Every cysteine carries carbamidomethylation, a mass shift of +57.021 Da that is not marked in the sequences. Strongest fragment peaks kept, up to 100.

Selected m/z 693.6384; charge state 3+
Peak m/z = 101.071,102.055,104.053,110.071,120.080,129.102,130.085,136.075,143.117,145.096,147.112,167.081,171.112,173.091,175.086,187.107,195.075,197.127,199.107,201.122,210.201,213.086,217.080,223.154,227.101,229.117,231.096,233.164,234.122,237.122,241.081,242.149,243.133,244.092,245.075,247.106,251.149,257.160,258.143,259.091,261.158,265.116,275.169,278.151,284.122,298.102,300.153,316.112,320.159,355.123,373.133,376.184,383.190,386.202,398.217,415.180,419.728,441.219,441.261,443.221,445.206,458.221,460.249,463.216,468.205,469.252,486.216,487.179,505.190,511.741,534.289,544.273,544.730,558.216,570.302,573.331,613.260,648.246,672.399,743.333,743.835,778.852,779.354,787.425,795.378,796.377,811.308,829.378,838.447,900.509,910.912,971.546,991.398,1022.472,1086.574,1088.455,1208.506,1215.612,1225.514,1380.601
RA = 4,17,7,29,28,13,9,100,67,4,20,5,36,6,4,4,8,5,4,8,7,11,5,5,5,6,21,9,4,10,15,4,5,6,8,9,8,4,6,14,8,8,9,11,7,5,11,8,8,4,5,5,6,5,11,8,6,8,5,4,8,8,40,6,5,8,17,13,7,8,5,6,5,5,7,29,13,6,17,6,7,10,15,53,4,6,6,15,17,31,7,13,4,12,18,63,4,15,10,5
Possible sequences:
1) EEYTAFLHPEEYEYMK - 0.99
Calculated mass: 2077.8979 Da; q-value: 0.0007; From protein: Reticulocalbin-3 (LOC116296008, A0A6P8HWS6); Observed mass: 2077.893 Da
Ions assigned:
102.055,a1
104.053,imm M
110.071,imm H
120.080,imm F
129.102,y1-H2O
130.085,y1-NH3
136.075,imm Y
147.112,y1
231.096,a2
241.081,b2-H2O
259.091,b2
278.151,y2
320.159,internal TAF
398.217,internal FLH
441.219,y3
469.252,internal AFLH
505.190,b4-H2O
544.730,y8++
613.260,y9++
648.246,internal PEEYE
743.333,y11++
743.835,y11++ 13C
778.852,y12++
779.354,y12++ 13C
811.308,internal PEEYEY
829.378,y13++
910.912,y14++
991.398,y7
1088.455,y8
1225.514,y9

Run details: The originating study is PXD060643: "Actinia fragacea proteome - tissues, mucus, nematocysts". Taxon: Actinia fragacea. The sample: extract: SDT buffer protein extract, trypsin digest. Digestion of the proteins employed trypsin. Instrument used: Q Exactive HF. Fragmentation used: HCD.